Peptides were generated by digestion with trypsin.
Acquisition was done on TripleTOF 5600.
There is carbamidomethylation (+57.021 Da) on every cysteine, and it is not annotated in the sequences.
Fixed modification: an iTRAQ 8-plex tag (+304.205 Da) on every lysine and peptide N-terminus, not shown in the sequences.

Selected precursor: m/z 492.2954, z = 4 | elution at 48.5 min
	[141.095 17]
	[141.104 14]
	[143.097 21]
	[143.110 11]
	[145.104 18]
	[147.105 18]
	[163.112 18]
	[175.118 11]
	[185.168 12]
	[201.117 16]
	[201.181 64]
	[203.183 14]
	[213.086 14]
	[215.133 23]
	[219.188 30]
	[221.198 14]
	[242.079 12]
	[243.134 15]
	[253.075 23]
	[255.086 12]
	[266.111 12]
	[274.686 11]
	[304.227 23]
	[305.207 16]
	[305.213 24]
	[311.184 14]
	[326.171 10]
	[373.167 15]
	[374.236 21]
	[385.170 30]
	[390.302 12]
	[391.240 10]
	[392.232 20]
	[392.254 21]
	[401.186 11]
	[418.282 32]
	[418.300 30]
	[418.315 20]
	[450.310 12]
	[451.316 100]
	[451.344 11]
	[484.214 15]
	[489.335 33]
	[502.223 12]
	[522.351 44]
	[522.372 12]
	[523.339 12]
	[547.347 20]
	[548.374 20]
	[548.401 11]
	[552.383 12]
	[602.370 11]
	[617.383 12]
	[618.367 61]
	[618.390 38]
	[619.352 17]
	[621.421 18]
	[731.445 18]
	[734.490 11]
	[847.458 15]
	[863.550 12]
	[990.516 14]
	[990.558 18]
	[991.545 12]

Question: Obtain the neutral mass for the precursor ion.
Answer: Take the m/z, subtract 1.00728, multiply what remains by 4, and you get 1965.152 Da.

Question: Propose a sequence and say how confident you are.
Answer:
#1 LAEIGSDIELVAK [99%]

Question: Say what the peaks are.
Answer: cleaved tag (305.213) | a1 (390.302) | b1 (418.300) | y1 (451.316) | b2 (489.335) | y2 (522.351) | b3 (618.367) | y3 (621.421) | y5 (863.550) | b7 (990.558)

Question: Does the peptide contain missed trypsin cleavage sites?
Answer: It has none.

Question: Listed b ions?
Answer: b1, b2, b3 and b7.

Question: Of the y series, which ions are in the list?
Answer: y1, y2, y3 and y5.

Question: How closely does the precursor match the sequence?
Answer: The expected m/z is 492.2975, making the error -4.2 ppm.